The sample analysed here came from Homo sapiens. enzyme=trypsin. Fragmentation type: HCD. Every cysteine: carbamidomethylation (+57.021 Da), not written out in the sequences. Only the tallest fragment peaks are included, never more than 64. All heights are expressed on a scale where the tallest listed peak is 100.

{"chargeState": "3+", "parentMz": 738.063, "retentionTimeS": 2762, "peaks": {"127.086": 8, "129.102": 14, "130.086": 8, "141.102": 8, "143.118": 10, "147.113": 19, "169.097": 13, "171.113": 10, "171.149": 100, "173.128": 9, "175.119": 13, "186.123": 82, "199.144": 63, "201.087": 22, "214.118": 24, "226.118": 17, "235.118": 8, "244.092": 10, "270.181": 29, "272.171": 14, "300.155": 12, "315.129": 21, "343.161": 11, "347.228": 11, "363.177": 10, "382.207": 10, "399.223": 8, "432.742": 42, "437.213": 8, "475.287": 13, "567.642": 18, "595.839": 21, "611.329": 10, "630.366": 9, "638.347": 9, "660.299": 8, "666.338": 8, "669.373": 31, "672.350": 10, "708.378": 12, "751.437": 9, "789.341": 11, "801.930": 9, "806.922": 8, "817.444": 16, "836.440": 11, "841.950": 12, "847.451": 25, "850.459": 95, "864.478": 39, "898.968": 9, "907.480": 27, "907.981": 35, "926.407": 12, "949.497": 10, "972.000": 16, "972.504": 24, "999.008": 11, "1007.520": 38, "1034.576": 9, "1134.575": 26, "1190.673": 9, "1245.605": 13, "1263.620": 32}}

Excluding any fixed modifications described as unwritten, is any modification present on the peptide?
The answer is no.

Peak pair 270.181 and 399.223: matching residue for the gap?
The gap comes to 129.042. The residue that fits is glutamate (E), residue mass 129.043.

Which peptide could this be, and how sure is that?
VVAENPQHFGVAVPHTTRPR, 99%

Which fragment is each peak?
143.12 internal VA-CO, 171.11 internal VA, 171.15 a2, 175.12 y1, 199.14 b2, 201.09 internal AE, 226.12 internal PQ, 235.12 internal PH, 244.09 internal EN, 270.18 b3, 272.17 y2, 300.16 internal VAE, 315.13 internal AEN, 363.18 internal PQH, 399.22 b4, 432.74 y7^2, 437.21 internal PHTT, 595.84 y11^2, 630.37 y5, 666.34 b13-NH3^2, 669.37 y12^2, 801.93 y14^2, 841.95 y15-NH3^2, 847.45 y7-NH3, 850.46 y15^2, 864.48 y7, 898.97 y16-NH3^2, 907.48 y16^2, 907.98 y16^2 iso1, 972.00 y17^2, 972.50 y17^2 iso1, 999.01 y18-NH3^2, 1007.52 y18^2, 1034.58 y9, 1190.67 y11

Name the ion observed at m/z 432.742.
For m/z 432.742, the assignment is y7^2: the last 7 residues (PHTTRPR), charge 2+.